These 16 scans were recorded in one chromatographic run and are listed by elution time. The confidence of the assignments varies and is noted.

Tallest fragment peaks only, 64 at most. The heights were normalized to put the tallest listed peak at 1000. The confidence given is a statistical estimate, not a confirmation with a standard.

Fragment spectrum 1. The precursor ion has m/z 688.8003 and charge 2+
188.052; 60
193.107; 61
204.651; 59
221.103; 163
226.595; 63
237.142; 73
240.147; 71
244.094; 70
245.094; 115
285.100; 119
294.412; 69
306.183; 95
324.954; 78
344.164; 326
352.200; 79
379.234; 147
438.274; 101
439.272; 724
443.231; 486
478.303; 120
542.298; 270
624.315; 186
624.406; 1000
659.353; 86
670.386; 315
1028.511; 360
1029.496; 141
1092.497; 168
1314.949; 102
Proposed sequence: M(ox)HPDASEATM(ox)VR
How sure: 0.60
Close rivals: none found
Fragment annotation: 1092.497: y10; 285.100: b2; 221.103: b2-CH4SO

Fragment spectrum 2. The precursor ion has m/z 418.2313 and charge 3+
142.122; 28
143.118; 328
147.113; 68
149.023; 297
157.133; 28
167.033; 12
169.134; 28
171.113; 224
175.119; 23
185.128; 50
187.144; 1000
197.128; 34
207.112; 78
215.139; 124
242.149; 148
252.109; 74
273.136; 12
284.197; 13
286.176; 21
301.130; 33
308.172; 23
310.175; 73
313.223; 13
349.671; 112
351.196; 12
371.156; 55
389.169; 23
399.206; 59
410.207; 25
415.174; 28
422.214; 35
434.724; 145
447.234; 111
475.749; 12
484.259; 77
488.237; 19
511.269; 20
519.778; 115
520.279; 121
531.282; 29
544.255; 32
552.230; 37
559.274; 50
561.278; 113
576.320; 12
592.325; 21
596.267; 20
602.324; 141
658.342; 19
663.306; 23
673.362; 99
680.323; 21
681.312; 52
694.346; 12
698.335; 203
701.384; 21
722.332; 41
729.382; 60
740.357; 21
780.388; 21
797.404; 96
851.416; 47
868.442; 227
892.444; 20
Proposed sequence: TLAVAVHNHYK
How sure: 0.99
Close rivals: none found
Explained intensity: 76%
Source protein: ATP-dependent Clp protease ATP-binding subunit ClpX (clpX, Q6MH12)
Residues: 84-94
Residues whose order the peaks leave open: none
Fragment annotation: 147.113: y1; 310.175: y2; 447.234: y3; 561.278: y4; 698.335: y5; 349.671: y5++; 797.404: y6; 399.206: y6++; 868.442: y7; 434.724: y7++; 484.259: y8++; 519.778: y9++; 576.320: y10++; 215.139: b2; 286.176: b3; 544.255: y4-NH3; 681.312: y5-NH3; 851.416: y7-NH3; 475.749: y8-NH3++; 197.128: b2-H2O; 187.144: a2; 143.118: AV-CO internal; 157.133: LA-CO internal; 171.113: AV internal; 185.128: LA internal; 242.149: AVA internal; 252.109: HN internal; 273.136: HY-CO internal; 284.197: LAV internal; 301.130: HY internal; 308.172: AVH internal; 389.169: HNH internal; 415.174: NHY internal; 422.214: AVHN internal; 488.237: VHNH internal; 552.230: HNHY internal; 520.279: y9++ M+1

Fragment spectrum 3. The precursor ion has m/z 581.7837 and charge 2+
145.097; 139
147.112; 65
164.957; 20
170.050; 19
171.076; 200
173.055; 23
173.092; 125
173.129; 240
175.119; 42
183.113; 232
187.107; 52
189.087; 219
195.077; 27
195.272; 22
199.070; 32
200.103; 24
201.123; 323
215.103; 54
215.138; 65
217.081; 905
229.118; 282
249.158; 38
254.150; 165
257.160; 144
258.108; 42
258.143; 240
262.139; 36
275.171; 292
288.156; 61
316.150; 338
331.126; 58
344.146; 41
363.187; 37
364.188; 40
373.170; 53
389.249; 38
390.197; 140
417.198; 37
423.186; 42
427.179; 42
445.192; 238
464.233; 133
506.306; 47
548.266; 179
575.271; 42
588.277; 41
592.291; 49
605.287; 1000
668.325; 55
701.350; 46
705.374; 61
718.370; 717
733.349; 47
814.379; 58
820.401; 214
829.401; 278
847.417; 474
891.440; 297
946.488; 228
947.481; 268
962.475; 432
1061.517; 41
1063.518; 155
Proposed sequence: TDVELGGTDQK
How sure: 0.99
Close rivals: none found
Explained intensity: 62%
Source protein: Tyrosine--tRNA ligase (tyrS, Q6MNQ2)
Residues: 186-196
Residues whose order the peaks leave open: G7-T8
Fragment annotation: 147.112: y1; 275.171: y2; 390.197: y3; 548.266: y5; 605.287: y6; 718.370: y7; 847.417: y8; 946.488: y9; 1061.517: y10; 217.081: b2; 316.150: b3; 445.192: b4; 257.160: y2-H2O; 258.143: y2-NH3; 373.170: y3-NH3; 701.350: y7-NH3; 829.401: y8-H2O; 199.070: b2-H2O; 427.179: b4-H2O; 189.087: a2; 288.156: a3; 417.198: a4; 187.107: DV-CO internal; 215.103: DV internal; 229.118: VE internal; 331.126: GGTD internal; 344.146: DVE internal
Likely also present: VTAADIQTTDK/2 at m/z 581.80, with 201.123: b2; 262.139: y2; 363.187: y3; 464.233: y4; 592.291: y5; 705.374: y6; 820.401: y7; 891.440: y8; 962.475: y9; 1063.518: y10

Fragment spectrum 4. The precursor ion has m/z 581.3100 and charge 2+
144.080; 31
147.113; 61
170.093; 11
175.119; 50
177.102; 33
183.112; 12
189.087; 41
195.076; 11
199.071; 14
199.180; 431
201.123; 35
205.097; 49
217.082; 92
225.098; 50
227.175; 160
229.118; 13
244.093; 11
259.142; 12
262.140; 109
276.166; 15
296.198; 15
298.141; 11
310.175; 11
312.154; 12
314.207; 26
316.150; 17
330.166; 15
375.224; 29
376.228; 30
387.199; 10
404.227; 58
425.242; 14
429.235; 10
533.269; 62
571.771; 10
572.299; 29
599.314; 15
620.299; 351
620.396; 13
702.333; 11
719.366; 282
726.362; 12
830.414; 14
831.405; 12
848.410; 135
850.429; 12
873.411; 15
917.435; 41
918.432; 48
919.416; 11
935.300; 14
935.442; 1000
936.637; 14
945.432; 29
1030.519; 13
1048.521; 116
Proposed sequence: ILSEVSEQTR
How sure: 0.99
Close rivals: none found
Explained intensity: 84%
Source protein: Chemotaxis protein (B9G79_15505, A0A1Z3NBM9)
Residues: 40-49
Residues whose order the peaks leave open: none
Fragment annotation: 175.119: y1; 276.166: y2; 404.227: y3; 533.269: y4; 620.299: y5; 719.366: y6; 848.410: y7; 935.442: y8; 1048.521: y9; 227.175: b2; 314.207: b3; 259.142: y2-NH3; 387.199: y3-NH3; 917.435: y8-H2O; 1030.519: y9-H2O; 296.198: b3-H2O; 425.242: b4-H2O; 199.180: a2; 572.299: precursor-H2O++; 183.112: LS-H2O internal; 189.087: SE-CO internal; 199.071: SE-H2O internal; 201.123: LS internal; 217.082: SE internal; 229.118: EV internal; 298.141: SEV-H2O internal; 312.154: LSE-H2O internal; 316.150: SEV internal; 330.166: LSE internal; 429.235: LSEV internal; 918.432: y8-H2O M+1

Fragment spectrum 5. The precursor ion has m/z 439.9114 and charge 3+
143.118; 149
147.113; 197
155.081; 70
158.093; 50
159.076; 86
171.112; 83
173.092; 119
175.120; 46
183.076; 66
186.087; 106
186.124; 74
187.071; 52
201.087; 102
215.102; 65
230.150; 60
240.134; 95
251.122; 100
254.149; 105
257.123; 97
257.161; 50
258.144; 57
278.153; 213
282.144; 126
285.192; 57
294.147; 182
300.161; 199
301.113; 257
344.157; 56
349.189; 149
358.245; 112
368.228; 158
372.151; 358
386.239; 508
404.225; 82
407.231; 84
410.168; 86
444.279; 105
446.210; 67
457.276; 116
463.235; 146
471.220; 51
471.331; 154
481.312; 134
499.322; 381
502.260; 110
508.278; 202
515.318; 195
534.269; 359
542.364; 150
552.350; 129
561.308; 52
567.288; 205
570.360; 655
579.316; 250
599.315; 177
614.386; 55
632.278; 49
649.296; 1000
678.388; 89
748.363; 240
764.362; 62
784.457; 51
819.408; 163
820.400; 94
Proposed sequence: KGTVIAVDANAMK
How sure: 0.99
Close rivals: none found
Explained intensity: 66%
Source protein: Large ribosomal subunit protein uL24 (rplX, Q6MPB7)
Residues: 22-34
Residues whose order the peaks leave open: K1-G2, T3-V4
Fragment annotation: 147.113: y1; 278.153: y2; 349.189: y3; 463.235: y4; 534.269: y5; 649.296: y6; 748.363: y7; 819.408: y8; 186.124: b2; 386.239: b4; 499.322: b5; 570.360: b6; 784.457: b8; 446.210: y4-NH3; 368.228: b4-H2O; 481.312: b5-H2O; 552.350: b6-H2O; 358.245: a4; 471.331: a5; 542.364: a6; 143.118: AV-CO internal; 158.093: AN-CO internal; 159.076: GT internal; 171.112: AV internal; 186.087: AN internal; 187.071: DA internal; 215.102: VD internal; 240.134: GTV-H2O internal; 257.123: ANA internal; 258.144: GTV internal; 301.113: DAN internal; 372.151: DANA internal

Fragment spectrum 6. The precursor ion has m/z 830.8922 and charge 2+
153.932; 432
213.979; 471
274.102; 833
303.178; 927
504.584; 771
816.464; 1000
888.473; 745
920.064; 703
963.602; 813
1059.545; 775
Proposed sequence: SDAAGAENETDIAIAGR
How sure: 0.90
Close rivals: none found
Explained intensity: 47%
Source protein: Outer membrane protein beta-barrel domain-containing protein (Bd2422, Q6MKH1)
Residues: 79-95
Residues whose order the peaks leave open: S1-A3, A4-E7, N8-E9, T10-I14, A15-R17
Fragment annotation: 303.178: y3; 816.464: y8; 1059.545: y10; 274.102: b3

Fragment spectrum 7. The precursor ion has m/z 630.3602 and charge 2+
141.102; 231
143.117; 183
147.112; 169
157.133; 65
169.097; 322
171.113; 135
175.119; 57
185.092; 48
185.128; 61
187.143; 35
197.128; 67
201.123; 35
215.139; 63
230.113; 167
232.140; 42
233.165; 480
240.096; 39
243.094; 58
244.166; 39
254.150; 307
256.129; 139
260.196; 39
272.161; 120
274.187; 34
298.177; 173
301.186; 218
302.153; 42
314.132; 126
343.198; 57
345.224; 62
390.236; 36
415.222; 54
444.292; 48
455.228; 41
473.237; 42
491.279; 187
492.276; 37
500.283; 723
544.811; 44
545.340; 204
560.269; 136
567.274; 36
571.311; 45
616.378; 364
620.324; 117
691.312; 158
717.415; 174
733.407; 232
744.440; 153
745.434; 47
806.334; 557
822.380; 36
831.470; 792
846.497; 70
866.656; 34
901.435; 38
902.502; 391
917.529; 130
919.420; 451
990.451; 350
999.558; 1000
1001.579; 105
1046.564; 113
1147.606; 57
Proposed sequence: FIPASQATVLGR
How sure: 0.99
Close rivals: none found
Explained intensity: 53%
Source protein: Membrane protein containing HD superfamily hydrolase domain (Bd1486, Q6MMY4)
Residues: 218-229
Residues whose order the peaks leave open: F1-I2
Fragment annotation: 175.119: y1; 232.140: y2; 345.224: y3; 444.292: y4; 545.340: y5; 616.378: y6; 744.440: y7; 831.470: y8; 902.502: y9; 999.558: y10; 500.283: y10++; 491.279: y10-H2O++; 233.165: a2; 141.102: PA-CO internal; 143.117: LG-CO internal; 169.097: PA internal; 171.113: LG internal; 201.123: TV internal; 256.129: PAS internal; 455.228: PASQA internal
Likely also present: GTLALDMSGDGPK/2 at m/z 631.31, with 147.112: y1; 244.166: y2; 272.161: b3; 301.186: y3; 343.198: b4; 473.237: y5; 560.269: y6; 571.311: b6; 691.312: y7; 806.334: y8; 919.420: y9; 990.451: y10

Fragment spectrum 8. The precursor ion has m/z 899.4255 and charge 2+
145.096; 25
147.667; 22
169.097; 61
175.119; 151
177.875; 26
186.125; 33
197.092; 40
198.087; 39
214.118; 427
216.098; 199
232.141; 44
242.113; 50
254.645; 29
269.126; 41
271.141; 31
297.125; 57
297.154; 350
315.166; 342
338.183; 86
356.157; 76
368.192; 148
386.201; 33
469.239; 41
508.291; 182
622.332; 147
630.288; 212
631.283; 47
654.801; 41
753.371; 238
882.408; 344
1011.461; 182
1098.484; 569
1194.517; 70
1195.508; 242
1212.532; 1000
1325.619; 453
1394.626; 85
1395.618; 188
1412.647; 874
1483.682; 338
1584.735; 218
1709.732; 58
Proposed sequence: VNTASLNSEEMNGLYR
How sure: 0.99
Close rivals: none found
Explained intensity: 90%
Source protein: Phosphoenolpyruvate synthase (ppsA, Q6MIK2)
Residues: 262-277
Residues whose order the peaks leave open: V1-N2, G13-L14
Fragment annotation: 175.119: y1; 338.183: y2; 508.291: y4; 622.332: y5; 753.371: y6; 882.408: y7; 1011.461: y8; 1098.484: y9; 1212.532: y10; 1325.619: y11; 1412.647: y12; 1483.682: y13; 1584.735: y14; 214.118: b2; 315.166: b3; 386.201: b4; 1194.517: y10-H2O; 1195.508: y10-NH3; 654.801: y11-NH3++; 1394.626: y12-H2O; 1395.618: y12-NH3; 197.092: b2-NH3; 297.154: b3-H2O; 368.192: b4-H2O; 186.125: a2; 198.087: NT-H2O internal; 216.098: NT internal

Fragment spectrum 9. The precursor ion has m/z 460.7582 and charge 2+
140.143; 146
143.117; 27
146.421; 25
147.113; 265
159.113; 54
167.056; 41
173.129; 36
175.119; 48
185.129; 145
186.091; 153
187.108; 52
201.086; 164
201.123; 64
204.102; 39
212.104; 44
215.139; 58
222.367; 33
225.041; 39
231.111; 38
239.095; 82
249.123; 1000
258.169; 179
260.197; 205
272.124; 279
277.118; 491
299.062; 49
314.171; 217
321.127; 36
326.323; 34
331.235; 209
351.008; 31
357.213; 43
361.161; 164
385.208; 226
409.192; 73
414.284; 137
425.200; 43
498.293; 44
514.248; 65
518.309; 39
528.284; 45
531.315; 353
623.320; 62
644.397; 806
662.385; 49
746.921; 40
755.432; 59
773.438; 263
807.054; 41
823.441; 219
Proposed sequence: FELAEALK
How sure: 0.99
Close rivals: none found
Explained intensity: 66%
Source protein: Diaminopimelate decarboxylase (lysA, Q6MM66)
Residues: 106-113
Residues whose order the peaks leave open: A4-E5
Fragment annotation: 147.113: y1; 260.197: y2; 331.235: y3; 531.315: y5; 644.397: y6; 773.438: y7; 277.118: b2; 755.432: y7-H2O; 249.123: a2; 185.129: LA internal; 201.086: AE internal; 272.124: AEA internal; 314.171: ELA internal; 385.208: LAEA internal

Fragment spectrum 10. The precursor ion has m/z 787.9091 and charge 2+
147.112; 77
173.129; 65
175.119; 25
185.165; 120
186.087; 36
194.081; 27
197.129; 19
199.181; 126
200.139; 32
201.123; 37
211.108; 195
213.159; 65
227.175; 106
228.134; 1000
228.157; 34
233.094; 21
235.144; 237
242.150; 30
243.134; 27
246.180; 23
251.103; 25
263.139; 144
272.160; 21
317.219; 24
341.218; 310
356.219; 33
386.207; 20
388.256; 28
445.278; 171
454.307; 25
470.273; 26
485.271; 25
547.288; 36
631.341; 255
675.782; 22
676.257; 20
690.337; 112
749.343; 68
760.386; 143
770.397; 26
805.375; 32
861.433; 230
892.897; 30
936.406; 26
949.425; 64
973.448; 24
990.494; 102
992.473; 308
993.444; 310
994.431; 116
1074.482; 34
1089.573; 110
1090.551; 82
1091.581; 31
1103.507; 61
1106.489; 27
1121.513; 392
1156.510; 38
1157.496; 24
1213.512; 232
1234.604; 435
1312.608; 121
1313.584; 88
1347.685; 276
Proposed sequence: VQIIEMTEGEGAGIK
How sure: 0.99
Close rivals: none found
Explained intensity: 62%
Source protein: Peptide chain release factor 2 (prfB, A0A1Z3N9J7)
Residues: 200-214
Residues whose order the peaks leave open: V1-Q2, G9-E10, G13-I14
Fragment annotation: 147.112: y1; 317.219: y3; 388.256: y4; 445.278: y5; 631.341: y7; 760.386: y8; 861.433: y9; 992.473: y10; 1121.513: y11; 1234.604: y12; 1347.685: y13; 228.134: b2; 341.218: b3; 454.307: b4; 1103.507: y11-H2O; 211.108: b2-NH3; 200.139: a2; 186.087: GAG internal; 199.181: II-CO internal; 227.175: II internal; 233.094: MT internal; 242.150: QI internal; 243.134: IE internal; 356.219: IIE internal

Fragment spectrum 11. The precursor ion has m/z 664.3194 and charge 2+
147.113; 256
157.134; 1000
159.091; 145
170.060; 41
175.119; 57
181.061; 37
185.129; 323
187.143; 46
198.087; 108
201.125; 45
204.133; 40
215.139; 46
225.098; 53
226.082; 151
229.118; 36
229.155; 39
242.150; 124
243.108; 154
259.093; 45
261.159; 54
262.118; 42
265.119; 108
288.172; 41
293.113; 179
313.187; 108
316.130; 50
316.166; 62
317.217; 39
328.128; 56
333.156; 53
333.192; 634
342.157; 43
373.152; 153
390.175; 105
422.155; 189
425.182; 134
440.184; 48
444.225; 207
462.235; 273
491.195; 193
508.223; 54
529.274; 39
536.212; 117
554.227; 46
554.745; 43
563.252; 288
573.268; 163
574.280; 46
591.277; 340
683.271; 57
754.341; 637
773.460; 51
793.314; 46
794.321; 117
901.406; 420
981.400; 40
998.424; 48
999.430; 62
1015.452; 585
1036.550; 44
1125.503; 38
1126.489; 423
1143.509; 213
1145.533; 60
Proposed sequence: ALQNFYEEWK
How sure: 0.99
Close rivals: none found
Explained intensity: 78%
Source protein: Aminopeptidase N (pepN, Q6MK88)
Residues: 734-743
Residues whose order the peaks leave open: A1-L2
Fragment annotation: 147.113: y1; 333.192: y2; 462.235: y3; 591.277: y4; 754.341: y5; 901.406: y6; 1015.452: y7; 1143.509: y8; 185.129: b2; 313.187: b3; 316.166: y2-NH3; 444.225: y3-H2O; 573.268: y4-H2O; 998.424: y7-NH3; 1125.503: y8-H2O; 1126.489: y8-NH3; 563.252: y8-H2O++; 157.134: a2; 242.150: LQ internal; 243.108: QN internal; 259.093: EE internal; 262.118: NF internal; 265.119: YE-CO internal; 293.113: YE internal; 316.130: EW internal; 390.175: QNF internal; 422.155: YEE internal; 425.182: NFY internal; 440.184: FYE internal; 554.227: NFYE internal; 159.091: imm. W

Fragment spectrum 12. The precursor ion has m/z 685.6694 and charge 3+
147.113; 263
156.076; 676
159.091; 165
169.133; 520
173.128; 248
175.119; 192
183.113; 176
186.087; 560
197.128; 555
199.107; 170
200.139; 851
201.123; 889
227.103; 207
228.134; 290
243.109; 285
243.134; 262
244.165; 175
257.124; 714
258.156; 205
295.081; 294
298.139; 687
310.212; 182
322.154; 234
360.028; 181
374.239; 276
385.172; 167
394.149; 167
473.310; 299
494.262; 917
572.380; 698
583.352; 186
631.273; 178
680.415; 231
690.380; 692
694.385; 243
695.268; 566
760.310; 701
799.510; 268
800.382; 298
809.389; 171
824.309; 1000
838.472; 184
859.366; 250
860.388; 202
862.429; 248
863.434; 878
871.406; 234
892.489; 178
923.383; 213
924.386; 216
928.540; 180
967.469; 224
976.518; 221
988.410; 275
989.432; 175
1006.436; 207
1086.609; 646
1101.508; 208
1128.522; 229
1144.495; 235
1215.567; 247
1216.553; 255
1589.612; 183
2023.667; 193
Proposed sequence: ISPEAPVPVLEVEEEDM(ox)R
How sure: 0.90
Close rivals: none found
Explained intensity: 24%
Source protein: D-glycero-beta-D-manno-heptose-7-phosphate kinase (B9G79_14855, A0A1Z3NBA1)
Residues: 48-65
Residues whose order the peaks leave open: I1-S2, P3-V7, P8-E11, E14-D16
Fragment annotation: 175.119: y1; 322.154: y2; 695.268: y5; 824.309: y6; 923.383: y7; 201.123: b2; 694.385: b7; 258.156: y2-CH4SO; 631.273: y5-CH4SO; 760.310: y6-CH4SO; 1101.508: y9-CH4SO; 183.113: b2-H2O; 173.128: a2; 924.386: y7 M+1

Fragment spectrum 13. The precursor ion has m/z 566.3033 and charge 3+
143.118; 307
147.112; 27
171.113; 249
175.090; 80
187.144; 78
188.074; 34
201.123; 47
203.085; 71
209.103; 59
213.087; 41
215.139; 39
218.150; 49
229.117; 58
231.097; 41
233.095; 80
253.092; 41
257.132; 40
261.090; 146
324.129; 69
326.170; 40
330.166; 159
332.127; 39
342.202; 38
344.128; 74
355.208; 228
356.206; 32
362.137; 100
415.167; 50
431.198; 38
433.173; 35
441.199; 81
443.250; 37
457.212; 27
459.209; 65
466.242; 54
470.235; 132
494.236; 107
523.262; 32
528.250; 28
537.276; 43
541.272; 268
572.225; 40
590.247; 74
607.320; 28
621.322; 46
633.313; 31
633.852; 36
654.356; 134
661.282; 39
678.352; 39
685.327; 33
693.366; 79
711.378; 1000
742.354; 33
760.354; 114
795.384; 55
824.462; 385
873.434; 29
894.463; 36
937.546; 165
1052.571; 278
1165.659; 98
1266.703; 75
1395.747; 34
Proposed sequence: VAMETLDLLGLADHAK
How sure: 0.99
Close rivals: none found
Explained intensity: 84%
Source protein: ABC transporter ATP-binding protein (B9G79_03540, A0A1Z3N5F4)
Residues: 124-139
Residues whose order the peaks leave open: V1-A2
Fragment annotation: 147.112: y1; 218.150: y2; 355.208: y3; 470.235: y4; 541.272: y5; 654.356: y6; 711.378: y7; 824.462: y8; 937.546: y9; 1052.571: y10; 1165.659: y11; 1266.703: y12; 633.852: y12++; 1395.747: y13; 171.113: b2; 431.198: b4; 760.354: b7; 873.434: b8; 201.123: y2-NH3; 523.262: y5-H2O; 693.366: y7-H2O; 143.118: a2; 175.090: AM-CO internal; 187.144: TL-CO internal; 203.085: AM internal; 209.103: HA internal; 213.087: ET-H2O internal; 215.139: TL internal; 229.117: LD internal; 231.097: ET internal; 233.095: ME-CO internal; 253.092: DH internal; 261.090: ME internal; 324.129: ADH internal; 330.166: TLD internal; 332.127: AME internal; 342.202: LDL internal; 344.128: MET-H2O internal; 362.137: MET internal; 433.173: AMET internal; 443.250: TLDL internal; 459.209: ETLD internal

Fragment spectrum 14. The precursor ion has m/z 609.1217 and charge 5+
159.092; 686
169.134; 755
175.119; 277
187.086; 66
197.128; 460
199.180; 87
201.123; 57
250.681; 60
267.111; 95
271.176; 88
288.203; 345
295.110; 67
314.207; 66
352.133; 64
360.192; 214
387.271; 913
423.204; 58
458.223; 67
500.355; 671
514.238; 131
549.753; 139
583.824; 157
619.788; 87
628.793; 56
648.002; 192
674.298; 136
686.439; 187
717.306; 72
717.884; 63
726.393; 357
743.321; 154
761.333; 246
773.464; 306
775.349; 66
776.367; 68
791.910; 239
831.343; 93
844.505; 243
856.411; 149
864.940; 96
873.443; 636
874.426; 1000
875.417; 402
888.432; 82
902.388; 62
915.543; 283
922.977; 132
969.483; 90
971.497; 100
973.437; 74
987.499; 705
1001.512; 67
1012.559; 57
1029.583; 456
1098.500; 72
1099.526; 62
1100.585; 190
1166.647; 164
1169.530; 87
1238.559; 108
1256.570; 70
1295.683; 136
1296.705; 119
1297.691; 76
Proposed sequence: VKDDSESLLLPVYMGVEHNAASWLVLR
How sure: 0.99
Close rivals: none found
Explained intensity: 77%
Source protein: Major outer membrane protein (Bd0427, Q6MQN4)
Residues: 259-285
Residues whose order the peaks leave open: V1-D4, S5-E6, G15-V16
Fragment annotation: 175.119: y1; 288.203: y2; 387.271: y3; 500.355: y4; 250.681: y4++; 686.439: y5; 773.464: y6; 844.505: y7; 915.543: y8; 1029.583: y9; 1166.647: y10; 583.824: y10++; 1295.683: y11; 726.393: y13++; 791.910: y14++; 873.443: y15++; 922.977: y16++; 971.497: y17++; 648.002: y17+++; 458.223: b4; 674.298: b6; 761.333: b7; 987.499: b9; 1100.585: b10; 1296.705: b12; 271.176: y2-NH3; 1012.559: y9-NH3; 717.884: y13-NH3++; 743.321: b7-H2O; 856.411: b8-H2O; 969.483: b9-H2O; 864.940: b16-H2O++; 169.134: PV-CO internal; 197.128: PV internal; 201.123: SL internal; 267.111: EH internal; 295.110: YM internal; 314.207: SLL internal; 352.133: YMG internal; 360.192: PVY internal; 159.092: imm. W

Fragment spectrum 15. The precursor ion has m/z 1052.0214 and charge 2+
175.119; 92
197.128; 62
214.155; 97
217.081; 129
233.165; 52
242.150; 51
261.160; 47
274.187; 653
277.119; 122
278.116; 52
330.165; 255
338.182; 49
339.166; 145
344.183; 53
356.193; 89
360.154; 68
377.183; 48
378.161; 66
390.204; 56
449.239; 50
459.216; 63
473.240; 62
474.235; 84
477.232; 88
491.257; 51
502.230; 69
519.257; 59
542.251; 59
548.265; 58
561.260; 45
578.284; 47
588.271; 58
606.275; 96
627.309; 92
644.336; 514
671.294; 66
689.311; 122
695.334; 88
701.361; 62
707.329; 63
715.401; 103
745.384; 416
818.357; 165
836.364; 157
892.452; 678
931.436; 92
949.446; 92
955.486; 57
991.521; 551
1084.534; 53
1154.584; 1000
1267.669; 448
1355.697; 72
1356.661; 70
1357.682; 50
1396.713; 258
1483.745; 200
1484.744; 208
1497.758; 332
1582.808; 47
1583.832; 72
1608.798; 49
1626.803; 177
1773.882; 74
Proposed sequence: TDLFETEIYVFTPTGDVR
How sure: 0.99
Close rivals: none found
Explained intensity: 74%
Residues whose order the peaks leave open: T1-D2, P13-D16
Fragment annotation: 175.119: y1; 274.187: y2; 644.336: y6; 745.384: y7; 892.452: y8; 991.521: y9; 1154.584: y10; 1267.669: y11; 1396.713: y12; 1497.758: y13; 1626.803: y14; 1773.882: y15; 217.081: b2; 330.165: b3; 477.232: b4; 606.275: b5; 707.329: b6; 836.364: b7; 949.446: b8; 627.309: y6-NH3; 1608.798: y14-H2O; 588.271: b5-H2O; 689.311: b6-H2O; 818.357: b7-H2O; 931.436: b8-H2O; 449.239: a4; 578.284: a5; 233.165: LF-CO internal; 261.160: LF internal; 277.119: FE internal; 344.183: TEI internal; 390.204: LFE internal
Likely also present: QINYVGAGTIEFIFDNATK/2 at m/z 1051.04, with 242.150: b2; 356.193: b3; 519.257: b4; 548.265: y5; 695.334: y6; 955.486: y8; 1084.534: y9; 1483.745: y14; 1582.808: y15

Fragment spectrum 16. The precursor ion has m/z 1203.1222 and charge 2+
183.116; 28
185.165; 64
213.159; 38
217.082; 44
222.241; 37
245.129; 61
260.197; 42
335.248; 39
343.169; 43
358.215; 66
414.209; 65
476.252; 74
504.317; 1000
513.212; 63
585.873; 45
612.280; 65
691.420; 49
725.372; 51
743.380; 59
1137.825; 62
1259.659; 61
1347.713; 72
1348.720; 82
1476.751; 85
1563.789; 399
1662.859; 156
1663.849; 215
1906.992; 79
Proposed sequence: VLSEAGWVSEAQEELSSVPFLK
How sure: 0.90
Close rivals: none found
Explained intensity: 77%
Source protein: Putative soluble lytic transglycosylase (mltE, Q6MNV6)
Residues: 494-515
Residues whose order the peaks leave open: V1-L2, S3-W7, A11-V18, P19-F20, L21-K22
Fragment annotation: 260.197: y2; 504.317: y4; 1347.713: y12; 1476.751: y13; 1563.789: y14; 1662.859: y15; 213.159: b2; 743.380: b7; 1259.659: y11-NH3; 725.372: b7-H2O; 185.165: a2; 217.082: SE internal; 245.129: PF internal; 1348.720: y12 M+1; 1663.849: y15 M+1

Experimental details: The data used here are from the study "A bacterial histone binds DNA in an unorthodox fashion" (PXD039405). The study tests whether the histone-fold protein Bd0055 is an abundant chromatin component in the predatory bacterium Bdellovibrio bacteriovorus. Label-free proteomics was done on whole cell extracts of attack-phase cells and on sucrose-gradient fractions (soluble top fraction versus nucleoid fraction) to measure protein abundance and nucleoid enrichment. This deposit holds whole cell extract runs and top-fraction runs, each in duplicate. Protease for the digest: trypsin. Fragment ions were generated by HCD.